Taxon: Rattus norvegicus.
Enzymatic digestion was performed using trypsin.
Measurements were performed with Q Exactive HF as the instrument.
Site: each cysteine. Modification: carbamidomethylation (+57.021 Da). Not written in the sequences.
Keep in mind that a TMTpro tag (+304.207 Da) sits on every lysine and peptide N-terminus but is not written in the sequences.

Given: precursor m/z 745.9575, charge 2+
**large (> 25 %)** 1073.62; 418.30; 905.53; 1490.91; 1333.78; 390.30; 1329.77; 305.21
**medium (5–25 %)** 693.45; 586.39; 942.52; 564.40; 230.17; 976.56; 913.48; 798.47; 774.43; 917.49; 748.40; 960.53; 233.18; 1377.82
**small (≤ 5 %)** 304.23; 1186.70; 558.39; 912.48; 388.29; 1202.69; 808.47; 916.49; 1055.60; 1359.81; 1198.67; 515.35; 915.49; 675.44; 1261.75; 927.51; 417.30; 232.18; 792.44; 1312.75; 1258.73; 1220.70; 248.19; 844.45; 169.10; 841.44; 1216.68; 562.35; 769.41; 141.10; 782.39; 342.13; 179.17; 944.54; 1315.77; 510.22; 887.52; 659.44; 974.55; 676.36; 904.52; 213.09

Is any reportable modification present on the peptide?
No, there is none to report.

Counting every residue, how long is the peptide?
8 amino acid residues.

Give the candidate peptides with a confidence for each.
LPAPDEKI
How sure: 99%

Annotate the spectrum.
int. PA-CO at 141.10, int. PA at 169.10, int. PD at 213.09, cleaved tag at 305.21, int. PDE at 342.13, a1 at 390.30, b1 at 418.30, int. PAPDE at 510.22, b2 at 515.35, a3 at 558.39, int. EK at 562.35, y2 at 564.40, b3 at 586.39, y3-H2O at 675.44, y3 at 693.45, int. PDEK at 774.43, b5 at 798.47, y4 at 808.47, y5-H2O at 887.52, y5 at 905.53, b6 at 927.51, int. PAPDEK at 942.52, y6 at 976.56, y7-H2O at 1055.60, y7 at 1073.62, b7 at 1359.81, prec at 1490.91

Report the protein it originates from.
Glycogen phosphorylase, muscle form (Pygm, P09812), residues 835 to 842 (shared; other genes: 1).

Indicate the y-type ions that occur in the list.
y2, y3, y4, y5, y6 and y7.

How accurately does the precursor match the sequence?
Referenced to the computed m/z of 745.9573, the error is +0.2 ppm.